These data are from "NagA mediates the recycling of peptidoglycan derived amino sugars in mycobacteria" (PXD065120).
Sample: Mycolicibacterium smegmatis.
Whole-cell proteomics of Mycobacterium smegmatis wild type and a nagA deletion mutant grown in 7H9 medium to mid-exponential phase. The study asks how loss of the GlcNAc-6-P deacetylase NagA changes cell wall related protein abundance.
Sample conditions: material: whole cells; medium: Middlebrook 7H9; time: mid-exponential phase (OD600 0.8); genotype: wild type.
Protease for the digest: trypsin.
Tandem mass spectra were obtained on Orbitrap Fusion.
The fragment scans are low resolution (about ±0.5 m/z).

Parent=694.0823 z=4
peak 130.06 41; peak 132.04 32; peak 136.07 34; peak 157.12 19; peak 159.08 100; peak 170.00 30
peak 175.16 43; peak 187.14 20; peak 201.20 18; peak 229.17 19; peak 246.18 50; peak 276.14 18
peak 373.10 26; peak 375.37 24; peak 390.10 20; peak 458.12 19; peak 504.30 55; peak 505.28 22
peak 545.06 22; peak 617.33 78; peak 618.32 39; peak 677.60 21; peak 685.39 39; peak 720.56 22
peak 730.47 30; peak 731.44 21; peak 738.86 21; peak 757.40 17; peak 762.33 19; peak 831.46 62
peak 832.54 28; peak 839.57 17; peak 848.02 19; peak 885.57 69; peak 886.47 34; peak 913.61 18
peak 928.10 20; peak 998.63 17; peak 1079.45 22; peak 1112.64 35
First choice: WSDIDMYQHINHATMVTILEEAR
Chance of being right: 90%
Mods: none
Theoretical neutral mass: 2772.3000 Da
Error: +0.0 ppm
Explained intensity: 51%
Bonds covered: 6 of 22
Source protein: Thioesterase (MSMEG_4698, A0R1C1)
Position in protein: 11-33
Species: Mycolicibacterium smegmatis
Precursor neutral mass: 2772.300 Da
Assigned peaks:
ion	m/z
y1	175.16
y2	246.18
y3	375.37
y4	504.30
y6	730.47
y7	831.46
y1-H2O	157.12
y2-NH3	229.17
b14-H2O 2+	848.02
y5 or b5	617.33
b12-NH3 2+ or b12-H2O 2+	762.33
b15-H2O 2+ or y8-NH3	913.61
y18 2+ or b18 2+	1079.45
immonium Y	136.07
immonium W	159.08
y4 M+1	505.28
y7 M+1	832.54